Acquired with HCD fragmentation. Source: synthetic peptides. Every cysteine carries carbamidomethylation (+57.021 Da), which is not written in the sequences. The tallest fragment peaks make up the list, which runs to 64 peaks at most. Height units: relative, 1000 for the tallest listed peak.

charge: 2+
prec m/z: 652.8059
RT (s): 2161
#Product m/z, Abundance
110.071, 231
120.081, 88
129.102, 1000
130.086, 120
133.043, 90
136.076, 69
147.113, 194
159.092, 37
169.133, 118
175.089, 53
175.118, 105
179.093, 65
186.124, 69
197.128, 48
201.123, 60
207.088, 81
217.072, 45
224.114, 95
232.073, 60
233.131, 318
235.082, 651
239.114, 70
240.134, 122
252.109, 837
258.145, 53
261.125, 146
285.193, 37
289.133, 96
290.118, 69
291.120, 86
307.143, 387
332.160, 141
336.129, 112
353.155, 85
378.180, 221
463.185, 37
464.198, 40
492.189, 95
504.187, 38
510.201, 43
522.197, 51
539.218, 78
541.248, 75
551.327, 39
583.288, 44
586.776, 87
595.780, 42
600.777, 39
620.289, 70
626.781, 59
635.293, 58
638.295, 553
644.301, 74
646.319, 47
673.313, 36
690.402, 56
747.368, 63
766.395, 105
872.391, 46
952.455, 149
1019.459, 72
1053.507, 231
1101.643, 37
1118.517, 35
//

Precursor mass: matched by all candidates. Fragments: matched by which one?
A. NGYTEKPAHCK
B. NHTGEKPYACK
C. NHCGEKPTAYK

Which one? B, NHTGEKPYACK. b and y ions matched: 3 for A, 12 for B and 4 for C.

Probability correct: 99%
Ions assigned: y1 (147.113) | y2 (307.143) | y3 (378.180) | y4 (541.248) | y5 (638.295) | y6 (766.395) | y8 (952.455) | y9 (1053.507) | y10 2+ (595.780) | b2 (252.109) | b3 (353.155) | b5 (539.218) | y1-H2O (129.102) | y1-NH3 (130.086) | y2-H2O (289.133) | y2-NH3 (290.118) | y10-H2O 2+ (586.776) | b2-NH3 (235.082) | b3-NH3 (336.129) | b5-NH3 (522.197) | a2 (224.114) | precursor-NH3 2+ (644.301) | internal AC (232.073) | internal HT (239.114) | internal EK-H2O (240.134) | internal EK (258.145) | internal PY (261.125) | internal PYA (332.160) | internal PYAC (492.189) | imm(H) (110.071) | imm(C(cam)) (133.043) | imm(Y) (136.076)